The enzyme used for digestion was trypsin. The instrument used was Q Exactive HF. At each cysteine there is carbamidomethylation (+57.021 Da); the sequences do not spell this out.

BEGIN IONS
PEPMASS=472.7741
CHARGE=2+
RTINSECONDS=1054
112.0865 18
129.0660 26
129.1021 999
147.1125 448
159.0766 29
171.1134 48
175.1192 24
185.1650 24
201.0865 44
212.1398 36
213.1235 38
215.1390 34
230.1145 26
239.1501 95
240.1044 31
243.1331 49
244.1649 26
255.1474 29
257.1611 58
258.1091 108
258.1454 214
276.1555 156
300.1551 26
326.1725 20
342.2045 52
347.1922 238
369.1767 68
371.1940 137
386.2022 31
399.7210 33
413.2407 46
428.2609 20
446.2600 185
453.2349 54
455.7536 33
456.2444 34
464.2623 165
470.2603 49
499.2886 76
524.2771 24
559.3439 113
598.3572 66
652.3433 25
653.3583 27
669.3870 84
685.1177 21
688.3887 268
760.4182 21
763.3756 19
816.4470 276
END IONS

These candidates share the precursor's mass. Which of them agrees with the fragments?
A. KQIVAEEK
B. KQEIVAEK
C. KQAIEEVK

(B)
Matching the b and y ions to the spectrum gives 7 for A, 13 for B and 5 for C.

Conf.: secure, 99%
Peak annotations:
- 129.10: y1-H2O
- 147.11: y1
- 171.11: VA internal
- 201.09: AE internal
- 215.14: EI-CO internal
- 230.11: QE-CO internal
- 239.15: b2-H2O
- 243.13: EI internal
- 257.16: b2
- 258.11: QE internal
- 258.15: y2-H2O
- 276.16: y2
- 300.16: VAE internal
- 342.20: EIV internal
- 347.19: y3
- 369.18: b3-NH3
- 371.19: QEI internal
- 386.20: b3
- 399.72: b7^2+
- 413.24: EIVA internal
- 446.26: y4
- 464.26: precursor-NH3^2+
- 470.26: QEIV internal
- 499.29: b4
- 559.34: y5
- 598.36: b5
- 669.39: b6
- 688.39: y6
- 816.45: y7